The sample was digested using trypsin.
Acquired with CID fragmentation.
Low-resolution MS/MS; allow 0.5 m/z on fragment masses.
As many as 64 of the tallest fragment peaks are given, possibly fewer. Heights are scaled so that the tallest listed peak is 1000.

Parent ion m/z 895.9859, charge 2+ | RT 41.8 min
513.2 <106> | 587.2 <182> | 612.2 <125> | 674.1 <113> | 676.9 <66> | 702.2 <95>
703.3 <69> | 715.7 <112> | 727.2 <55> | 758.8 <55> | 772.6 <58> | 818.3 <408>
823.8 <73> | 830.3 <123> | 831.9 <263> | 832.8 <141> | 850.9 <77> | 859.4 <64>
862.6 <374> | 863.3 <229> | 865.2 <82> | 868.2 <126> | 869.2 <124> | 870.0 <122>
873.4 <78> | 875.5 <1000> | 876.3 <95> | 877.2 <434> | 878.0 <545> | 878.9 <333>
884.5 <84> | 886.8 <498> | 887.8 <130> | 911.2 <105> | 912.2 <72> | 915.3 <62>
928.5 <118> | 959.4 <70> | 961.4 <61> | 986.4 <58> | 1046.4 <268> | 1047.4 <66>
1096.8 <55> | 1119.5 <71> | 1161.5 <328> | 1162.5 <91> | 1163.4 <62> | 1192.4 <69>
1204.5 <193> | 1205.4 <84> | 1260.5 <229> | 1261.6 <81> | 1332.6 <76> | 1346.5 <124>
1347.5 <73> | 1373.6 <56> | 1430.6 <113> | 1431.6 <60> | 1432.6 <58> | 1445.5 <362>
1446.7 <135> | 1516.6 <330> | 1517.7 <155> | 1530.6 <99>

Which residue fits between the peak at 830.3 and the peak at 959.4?
It works out to 129.1, which fits glutamate (E) (residue mass 129.0).

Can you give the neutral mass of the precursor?
Evaluating 2 × (m/z − 1.00728) gives 1789.957 Da.

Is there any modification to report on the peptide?
No, there is none to report.

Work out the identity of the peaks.
y6 = 587.2; y7 = 702.2; y8 = 830.3; y9 = 959.4; y10 = 1046.4; y11 = 1161.5; y12 = 1260.5; y13 = 1373.6; y14 = 1430.6; y14^2 = 715.7; y16^2 = 818.3; b10 = 961.4; b12 = 1204.5; b14 = 1346.5; b15 = 1445.5; b16 = 1516.6; b16^2 = 758.8; b6-H2O = 513.2; b7-H2O = 612.2; b8-H2O = 727.2; precursor-H2O^2 = 886.8; y10 isotope = 1047.4; y11 isotope = 1162.5; b12 isotope = 1205.4; y12 isotope = 1261.6; b14 isotope = 1347.5; y14 isotope = 1431.6; b15 isotope = 1446.7; b16 isotope = 1517.7

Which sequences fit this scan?
GVGFGLVDSEKDAAVAKK - 99%